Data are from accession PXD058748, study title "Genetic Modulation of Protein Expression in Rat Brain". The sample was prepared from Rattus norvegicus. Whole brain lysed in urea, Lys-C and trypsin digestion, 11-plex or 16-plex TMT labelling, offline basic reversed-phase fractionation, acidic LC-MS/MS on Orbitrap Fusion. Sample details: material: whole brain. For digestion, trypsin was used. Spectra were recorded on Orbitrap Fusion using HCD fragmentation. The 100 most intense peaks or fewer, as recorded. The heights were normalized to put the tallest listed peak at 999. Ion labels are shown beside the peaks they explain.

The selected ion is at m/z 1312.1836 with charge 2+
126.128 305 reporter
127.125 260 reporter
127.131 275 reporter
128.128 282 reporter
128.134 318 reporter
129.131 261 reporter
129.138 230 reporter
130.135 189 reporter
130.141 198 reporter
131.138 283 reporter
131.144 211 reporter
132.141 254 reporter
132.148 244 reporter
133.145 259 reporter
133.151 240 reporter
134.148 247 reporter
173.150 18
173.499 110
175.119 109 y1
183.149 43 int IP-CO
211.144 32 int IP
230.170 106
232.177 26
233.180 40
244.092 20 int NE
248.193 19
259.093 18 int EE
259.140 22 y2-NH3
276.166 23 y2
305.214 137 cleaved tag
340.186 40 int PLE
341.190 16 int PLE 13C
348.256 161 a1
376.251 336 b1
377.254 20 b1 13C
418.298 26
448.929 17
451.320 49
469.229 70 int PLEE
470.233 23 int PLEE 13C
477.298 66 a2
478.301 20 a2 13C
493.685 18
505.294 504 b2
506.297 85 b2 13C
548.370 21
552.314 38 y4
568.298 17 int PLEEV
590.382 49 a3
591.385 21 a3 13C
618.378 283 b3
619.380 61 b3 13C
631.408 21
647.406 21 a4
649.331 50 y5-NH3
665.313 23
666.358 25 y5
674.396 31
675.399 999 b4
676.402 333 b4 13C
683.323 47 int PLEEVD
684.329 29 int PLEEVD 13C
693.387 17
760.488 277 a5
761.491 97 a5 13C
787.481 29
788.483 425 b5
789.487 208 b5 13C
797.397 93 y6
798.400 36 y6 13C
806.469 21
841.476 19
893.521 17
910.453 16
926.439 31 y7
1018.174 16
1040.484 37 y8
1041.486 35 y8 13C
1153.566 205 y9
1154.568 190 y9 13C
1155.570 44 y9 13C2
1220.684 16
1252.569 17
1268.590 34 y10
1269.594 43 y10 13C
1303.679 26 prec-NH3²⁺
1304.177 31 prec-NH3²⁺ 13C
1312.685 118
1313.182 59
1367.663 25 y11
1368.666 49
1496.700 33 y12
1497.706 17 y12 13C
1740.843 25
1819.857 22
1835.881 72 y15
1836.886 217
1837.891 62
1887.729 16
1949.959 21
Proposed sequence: (tmtpro)-AELGIPLEEVDLNEMNYLTR
Reliability: confident, 99%
Other contenders: n/a
Modifications: a TMTpro tag on the N-terminus | Calculated monoisotopic mass: 2622.3536 Da | Error: -0.3 ppm | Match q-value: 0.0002 | From protein: Isopentenyl-diphosphate Delta-isomerase 1 (Idi1, O35760) | Protein positions: 114-133 | Measured neutral mass: 2622.353 Da